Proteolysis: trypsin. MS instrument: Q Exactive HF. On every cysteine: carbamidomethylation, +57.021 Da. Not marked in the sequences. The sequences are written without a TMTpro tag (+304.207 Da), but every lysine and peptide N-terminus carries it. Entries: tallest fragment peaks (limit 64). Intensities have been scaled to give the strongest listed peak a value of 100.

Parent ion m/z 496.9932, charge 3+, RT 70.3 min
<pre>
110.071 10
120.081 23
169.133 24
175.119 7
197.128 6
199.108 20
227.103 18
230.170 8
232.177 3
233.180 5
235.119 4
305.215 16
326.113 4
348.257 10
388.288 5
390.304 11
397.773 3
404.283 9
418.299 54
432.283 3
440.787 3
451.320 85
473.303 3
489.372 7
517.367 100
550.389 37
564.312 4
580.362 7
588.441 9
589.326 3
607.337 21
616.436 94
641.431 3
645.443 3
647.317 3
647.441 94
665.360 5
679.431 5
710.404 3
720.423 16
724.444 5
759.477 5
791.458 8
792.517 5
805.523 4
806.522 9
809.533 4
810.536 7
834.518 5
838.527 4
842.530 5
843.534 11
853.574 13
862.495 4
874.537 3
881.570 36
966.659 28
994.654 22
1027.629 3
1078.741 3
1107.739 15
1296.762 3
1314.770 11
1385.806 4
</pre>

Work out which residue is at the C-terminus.
K = lysine.

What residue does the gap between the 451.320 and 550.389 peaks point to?
Here the gap is 99.069, a match for valine (V) with its residue mass of 99.068.

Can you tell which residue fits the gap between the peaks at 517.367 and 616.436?
Spacing 99.069 -> valine (V), residue mass 99.068.

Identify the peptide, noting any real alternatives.
LVVPEPVK (0.99)

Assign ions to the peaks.
169.133 internal VP-CO
197.128 internal VP
199.108 internal PE-CO
227.103 internal PE
305.215 cleaved tag
390.304 a(1)
418.299 b(1)
451.320 y(1)
489.372 a(2)
517.367 b(2)
550.389 y(2)
588.441 a(3)
616.436 b(3)
647.441 y(3)
842.530 b(5)

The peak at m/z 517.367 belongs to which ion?
m/z 517.367 = b(2); the first 2 residues (LV), charge 1+.

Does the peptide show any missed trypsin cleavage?
It has none.

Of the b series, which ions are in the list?
b1, b2, b3 and b5.